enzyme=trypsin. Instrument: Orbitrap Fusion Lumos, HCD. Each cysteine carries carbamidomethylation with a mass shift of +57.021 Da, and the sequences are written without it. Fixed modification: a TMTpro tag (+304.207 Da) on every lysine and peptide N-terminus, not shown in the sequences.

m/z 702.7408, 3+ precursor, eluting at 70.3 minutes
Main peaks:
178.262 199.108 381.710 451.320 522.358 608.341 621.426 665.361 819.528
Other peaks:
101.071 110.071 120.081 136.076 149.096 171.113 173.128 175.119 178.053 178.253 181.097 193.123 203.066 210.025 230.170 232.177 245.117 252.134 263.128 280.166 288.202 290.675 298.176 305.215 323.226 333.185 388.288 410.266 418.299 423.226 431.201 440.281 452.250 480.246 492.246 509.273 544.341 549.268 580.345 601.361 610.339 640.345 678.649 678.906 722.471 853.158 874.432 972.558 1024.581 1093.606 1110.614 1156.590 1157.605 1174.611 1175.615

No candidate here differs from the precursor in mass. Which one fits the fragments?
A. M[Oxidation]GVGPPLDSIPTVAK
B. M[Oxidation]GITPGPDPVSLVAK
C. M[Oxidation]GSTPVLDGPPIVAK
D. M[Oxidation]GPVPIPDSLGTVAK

Final answer: A, M[Oxidation]GVGPPLDSIPTVAK. The matched b and y ions number 12 for A, 5 for B, 5 for C and 6 for D.

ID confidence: high
Assigned peaks:
171.11,int(VA)
181.10,int(PT-H2O)
199.11,int(PT)
203.07,int(DS)
252.13,int(GPP)
280.17,int(SIP-H2O)
298.18,int(SIP)
305.22,tag ion
410.27,y5²⁺
423.23,int(PPLD)
451.32,y1
452.25,b1
509.27,b2
522.36,y2
544.34,b3-CH4SO
580.35,a3
601.36,b4-CH4SO
608.34,b3
621.43,y3
665.36,b4
722.47,y4
819.53,y5
972.56,b7
1110.61,b9-CH4SO
1156.59,b9-H2O
1174.61,b9
1175.62,b9+i